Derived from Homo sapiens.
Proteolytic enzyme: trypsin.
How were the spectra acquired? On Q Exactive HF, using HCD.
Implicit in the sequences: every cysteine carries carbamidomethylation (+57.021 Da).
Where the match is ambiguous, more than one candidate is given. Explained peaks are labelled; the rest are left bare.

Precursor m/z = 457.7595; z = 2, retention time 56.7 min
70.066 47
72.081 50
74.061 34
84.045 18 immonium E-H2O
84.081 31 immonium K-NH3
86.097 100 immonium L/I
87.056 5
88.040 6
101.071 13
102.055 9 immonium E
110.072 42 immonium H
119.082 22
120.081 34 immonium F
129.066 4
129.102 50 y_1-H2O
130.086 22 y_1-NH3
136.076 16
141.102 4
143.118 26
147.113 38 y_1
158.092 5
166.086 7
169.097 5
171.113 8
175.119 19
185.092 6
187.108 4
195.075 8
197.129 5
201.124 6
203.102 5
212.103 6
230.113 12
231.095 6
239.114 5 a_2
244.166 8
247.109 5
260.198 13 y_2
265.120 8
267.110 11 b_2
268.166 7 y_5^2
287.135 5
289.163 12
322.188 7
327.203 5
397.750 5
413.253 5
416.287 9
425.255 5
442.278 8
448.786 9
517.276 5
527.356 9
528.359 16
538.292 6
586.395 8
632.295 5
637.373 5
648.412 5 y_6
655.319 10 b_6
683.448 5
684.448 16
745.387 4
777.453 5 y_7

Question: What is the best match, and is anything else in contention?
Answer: {"HELFAGIK": 0.99}

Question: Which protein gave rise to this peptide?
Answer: Phenylalanine--tRNA ligase, mitochondrial (FARS2, O95363), residues 203 to 210.

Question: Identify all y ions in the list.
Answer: y1, y2, y5, y6 and y7.

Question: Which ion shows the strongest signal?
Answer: The signal at m/z 86.097 is annotated immonium L/I: the immonium ion of leucine or isoleucine.